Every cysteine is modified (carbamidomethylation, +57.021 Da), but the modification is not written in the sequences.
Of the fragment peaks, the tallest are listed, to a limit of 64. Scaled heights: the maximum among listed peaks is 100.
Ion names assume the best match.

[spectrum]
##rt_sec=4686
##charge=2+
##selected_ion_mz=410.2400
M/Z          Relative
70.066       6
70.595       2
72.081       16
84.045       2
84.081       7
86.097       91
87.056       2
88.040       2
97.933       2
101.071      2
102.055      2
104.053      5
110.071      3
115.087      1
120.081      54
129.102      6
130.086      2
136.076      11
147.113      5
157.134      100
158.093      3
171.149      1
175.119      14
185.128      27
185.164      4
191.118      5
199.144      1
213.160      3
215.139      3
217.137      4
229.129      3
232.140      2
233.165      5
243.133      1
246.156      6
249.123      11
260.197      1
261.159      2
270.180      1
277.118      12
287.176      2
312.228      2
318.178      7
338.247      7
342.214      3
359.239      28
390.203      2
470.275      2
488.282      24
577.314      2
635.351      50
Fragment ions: 175.12 y1 +R, 246.16 y2 +A, 359.24 y3 +L, 488.28 y4 +E, 635.35 y5 +F, 318.18 y5++, 185.13 b2 +AL, 158.09 y1-NH3, 229.13 y2-NH3, 342.21 y3-NH3, 470.28 y4-H2O, 157.13 a2, 215.14 int(EL-CO), 233.17 int(LF-CO), 243.13 int(EL), 249.12 int(FE-CO), 261.16 int(LF), 277.12 int(FE), 390.20 int(LFE), 84.05 Imm-E-H2O, 86.10 Imm-L/I, 102.06 Imm-E, 120.08 Imm-F
Suggested sequence: ALFELAR
ID confidence: 0.99
PTMs: none
Chemical formula: C38H62N10O10
Calculated monoisotopic mass: 818.4650 Da
Precursor mass error: +0.5 ppm
Bond coverage: 5 of 6
From protein: Nuclear autoantigenic sperm protein (NEMVEDRAFT_v1g245662, A7SJG6)
Location: 78-84
Species: Nematostella vectensis
Neutral mass: 818.465 Da

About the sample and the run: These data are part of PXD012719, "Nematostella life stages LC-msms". The sample was taken from Nematostella vectensis. Digested with trypsin. Tandem mass spectra were obtained on Q Exactive by means of HCD fragmentation.